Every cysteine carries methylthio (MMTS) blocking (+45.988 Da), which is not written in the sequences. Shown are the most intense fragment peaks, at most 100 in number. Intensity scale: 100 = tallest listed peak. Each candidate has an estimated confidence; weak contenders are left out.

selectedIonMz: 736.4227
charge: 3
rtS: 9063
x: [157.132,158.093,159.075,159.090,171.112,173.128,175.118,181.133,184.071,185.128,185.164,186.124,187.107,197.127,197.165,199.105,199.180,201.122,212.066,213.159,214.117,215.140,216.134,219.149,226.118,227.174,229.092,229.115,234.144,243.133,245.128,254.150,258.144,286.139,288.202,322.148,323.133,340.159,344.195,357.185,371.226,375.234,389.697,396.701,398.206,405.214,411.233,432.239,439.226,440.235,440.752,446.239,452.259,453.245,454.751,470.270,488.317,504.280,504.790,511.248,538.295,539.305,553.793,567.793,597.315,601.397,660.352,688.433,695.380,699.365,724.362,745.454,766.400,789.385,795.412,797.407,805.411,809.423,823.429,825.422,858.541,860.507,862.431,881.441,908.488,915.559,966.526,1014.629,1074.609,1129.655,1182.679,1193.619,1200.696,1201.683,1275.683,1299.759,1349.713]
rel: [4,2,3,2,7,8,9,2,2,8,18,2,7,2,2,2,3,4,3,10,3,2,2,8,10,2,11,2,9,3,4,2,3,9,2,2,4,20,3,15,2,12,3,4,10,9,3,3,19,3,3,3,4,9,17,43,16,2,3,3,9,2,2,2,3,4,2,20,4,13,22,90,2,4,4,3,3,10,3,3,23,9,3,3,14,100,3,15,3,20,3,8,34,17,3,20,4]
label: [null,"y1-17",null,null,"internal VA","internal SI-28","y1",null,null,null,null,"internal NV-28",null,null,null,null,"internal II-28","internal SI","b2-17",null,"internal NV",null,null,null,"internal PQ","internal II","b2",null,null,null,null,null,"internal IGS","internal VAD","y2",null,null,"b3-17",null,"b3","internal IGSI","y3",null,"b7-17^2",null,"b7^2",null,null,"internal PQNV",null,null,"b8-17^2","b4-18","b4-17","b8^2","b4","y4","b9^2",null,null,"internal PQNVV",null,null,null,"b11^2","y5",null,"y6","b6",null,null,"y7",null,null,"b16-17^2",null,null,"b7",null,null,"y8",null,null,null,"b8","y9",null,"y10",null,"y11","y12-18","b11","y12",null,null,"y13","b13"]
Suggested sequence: NNKIPQNVVADVGIGSIISLR 99%
Mods: none
Chemical formula: C96H167N29O30
Calculated mass: 2206.2434 Da
Mass error: +1.3 ppm
Bond coverage: 18 of 20
Source protein: Dolichyl-phosphate-mannose--protein mannosyltransferase 1 (PMT1, P33775)
Protein positions: 316-336
Precursor neutral mass: 2206.246 Da
Order not fixed by the main ion series: P5-Q6

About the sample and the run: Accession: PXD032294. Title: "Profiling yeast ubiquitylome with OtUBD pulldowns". The specimen is from Saccharomyces cerevisiae. Yeast grown in YPD to mid-log phase and lysed by cryogrinding with NEM. Lysate was native or urea-denatured, then pulled down with OtUBD or control resin and eluted with glycine pH 2.5. Proteins were MMTS-alkylated, trypsin-digested and analysed by LC-MS/MS on a Q Exactive. Recorded for this sample: material: whole cell lysate, affinity pulldown eluate; medium: YPD; time: mid-exponential phase. The proteins underwent trypsin digestion. The peptides were measured on Q Exactive.